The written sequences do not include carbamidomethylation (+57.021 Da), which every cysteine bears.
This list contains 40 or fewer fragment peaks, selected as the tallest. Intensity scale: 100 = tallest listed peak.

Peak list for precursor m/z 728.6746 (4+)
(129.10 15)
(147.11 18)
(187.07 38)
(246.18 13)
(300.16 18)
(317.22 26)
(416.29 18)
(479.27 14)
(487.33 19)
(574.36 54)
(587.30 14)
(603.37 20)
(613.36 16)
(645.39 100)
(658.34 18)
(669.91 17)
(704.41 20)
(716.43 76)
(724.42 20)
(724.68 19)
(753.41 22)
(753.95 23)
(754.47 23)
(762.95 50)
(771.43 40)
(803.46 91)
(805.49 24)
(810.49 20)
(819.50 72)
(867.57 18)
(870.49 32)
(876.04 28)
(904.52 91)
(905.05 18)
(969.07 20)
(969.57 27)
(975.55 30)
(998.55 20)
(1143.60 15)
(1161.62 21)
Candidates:
- ETDKIAIVQKVISVILGEATSAASAVAVK [99%]
PTMs: none
Formula: C129H227N33O42
Theoretical neutral mass: 2910.6641 Da
Precursor mass error: +1.8 ppm
Bond coverage: 22 of 28
Species: Homo sapiens
Observed mass: 2910.669 Da
Identified fragments:
645.39  y7
904.52  y10
803.46  y9
716.43  y8
819.50  b15++
574.36  y6
762.95  b14++
771.43  b7
187.07  internal GE
870.49  b8
975.55  y11
876.04  b16++
969.57  b18++ M+1
317.22  y3
753.95  b14-H2O++
753.41  b7-H2O
1161.62  y13
969.07  b18++
603.37  b17+++
998.55  b9
810.49  b15-H2O++
704.41  b13-H2O++
724.42  precursor-NH3++++
724.68  precursor-NH3++++ M+1
487.33  y5
300.16  internal LGE
658.34  b6
147.11  y1
416.29  y4
669.91  b12++
613.36  b11++
1143.60  y13-H2O
129.10  y1-H2O
587.30  b5
479.27  y11-H2O++
246.18  y2

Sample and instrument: The specimen is from Homo sapiens. The protease used was trypsin. The fragments were produced by HCD.